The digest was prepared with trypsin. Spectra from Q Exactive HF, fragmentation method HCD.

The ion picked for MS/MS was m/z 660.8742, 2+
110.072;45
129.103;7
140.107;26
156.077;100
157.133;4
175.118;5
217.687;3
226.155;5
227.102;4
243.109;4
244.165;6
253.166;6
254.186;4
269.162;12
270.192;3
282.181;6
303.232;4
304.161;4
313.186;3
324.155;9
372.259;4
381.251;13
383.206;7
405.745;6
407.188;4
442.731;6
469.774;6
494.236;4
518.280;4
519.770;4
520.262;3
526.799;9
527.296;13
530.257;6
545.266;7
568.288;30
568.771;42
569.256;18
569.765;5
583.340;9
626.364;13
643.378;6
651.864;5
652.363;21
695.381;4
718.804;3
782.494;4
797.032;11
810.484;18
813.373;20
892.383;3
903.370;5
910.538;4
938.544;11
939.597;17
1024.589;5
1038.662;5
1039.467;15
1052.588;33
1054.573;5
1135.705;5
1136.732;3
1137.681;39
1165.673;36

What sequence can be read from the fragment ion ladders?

Neutral mass 1319.734 Da (precursor m/z 660.8742, 2+).

y ions read from the C-terminal end; the starting point is water plus a proton (19.018):
y1 156.077: +137.059 = H
y2 269.162: +113.085 = L/I
y3 383.206: +114.044 = N
y 695.381: +312.175 = an unresolved gap
From the final y ion to the whole peptide (MH+): 625.36 = an unresolved gap

b series, read from the N-terminus, beginning at a proton (1.007):
b2 270.192: +269.185 = maybe L/I + R; order not shown
b4 527.296: +257.104 = maybe A + W, or E + Q; order not shown
b5 626.364: +99.068 = V
b 810.484: +184.120 = maybe A + L/I; order not shown
b 938.544: +128.060 = Q
b 1052.588: +114.044 = N
b 1165.673: +113.085 = L/I
Delta (MH+ - H2O - last b): 137.06 = H

From these steps alone: [269.185 Da][257.104 Da]V[184.120 Da]QNLH. L = Leu or Ile.

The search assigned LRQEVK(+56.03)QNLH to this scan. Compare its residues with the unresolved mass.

Gap 269.185 -> LR (269.185)
Gap 257.104 -> QE (257.101)
Gap 184.120 -> K(+56.03) (184.121)
Calculated mass 1319.731 Da; observed 1319.734 Da.

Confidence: 90%
Marked peaks:
110.072 Imm-H
156.077 y(1)
243.109 int QN
253.166 b(2)-NH3
269.162 y(2)
270.192 b(2)
313.186 int K(+56.03)Q
383.206 y(3)
405.745 b(6)²⁺
469.774 b(7)²⁺
494.236 y(4)-NH3
518.280 b(8)-NH3²⁺
526.799 b(8)²⁺
527.296 b(4)
583.340 b(9)²⁺
626.364 b(5)
651.864 precursor-H2O²⁺
652.363 precursor-NH3²⁺
695.381 y(5)
782.494 a(6)
810.484 b(6)
938.544 b(7)
1024.589 a(8)
1052.588 b(8)
1137.681 a(9)
1165.673 b(9)